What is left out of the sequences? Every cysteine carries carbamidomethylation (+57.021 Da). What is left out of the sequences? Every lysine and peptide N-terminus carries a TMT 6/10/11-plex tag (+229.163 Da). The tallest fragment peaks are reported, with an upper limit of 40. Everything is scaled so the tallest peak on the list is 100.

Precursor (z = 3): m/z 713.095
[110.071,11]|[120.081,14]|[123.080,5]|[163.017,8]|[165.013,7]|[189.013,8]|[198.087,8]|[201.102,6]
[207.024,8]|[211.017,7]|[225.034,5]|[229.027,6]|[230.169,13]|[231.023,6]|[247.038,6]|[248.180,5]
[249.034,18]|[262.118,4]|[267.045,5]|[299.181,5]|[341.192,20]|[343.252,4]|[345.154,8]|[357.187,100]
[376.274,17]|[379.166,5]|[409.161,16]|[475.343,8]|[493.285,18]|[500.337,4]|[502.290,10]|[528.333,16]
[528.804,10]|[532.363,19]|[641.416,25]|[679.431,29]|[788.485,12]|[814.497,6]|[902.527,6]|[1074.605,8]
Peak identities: {"376.27": "y1", "475.34": "y2", "532.36": "y3", "679.43": "y4", "528.33": "b3", "641.42": "b4", "788.49": "b5", "902.53": "b6", "1074.61": "b8", "500.34": "a3", "120.08": "imm(F)", "230.17": "cleaved tag"}
Candidate sequences:
- ANIIFNTALGTIFGVK	0.99
Modifications: only the fixed ones
Elemental formula: C95[13C]8H167N21[15N]2O25
Monoisotopic mass: 2136.2713 Da
Explained intensity: 34%
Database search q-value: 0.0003
From protein: Sulfide:quinone oxidoreductase, mitochondrial (Sqor, Q9R112)
Residues: 225-240

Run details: The material is from Mus musculus. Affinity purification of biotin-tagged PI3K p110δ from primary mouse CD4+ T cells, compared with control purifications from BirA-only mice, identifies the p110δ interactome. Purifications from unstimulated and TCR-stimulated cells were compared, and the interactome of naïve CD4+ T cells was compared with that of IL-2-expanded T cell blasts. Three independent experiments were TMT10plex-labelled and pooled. Sample conditions: material: CD4+ T cell blasts; extract: streptavidin affinity purification; mixed: p110δ-AviTag vs control pull-down, unstimulated vs TCR-stimulated. The protease used was trypsin. Measured on Q Exactive Plus (HCD).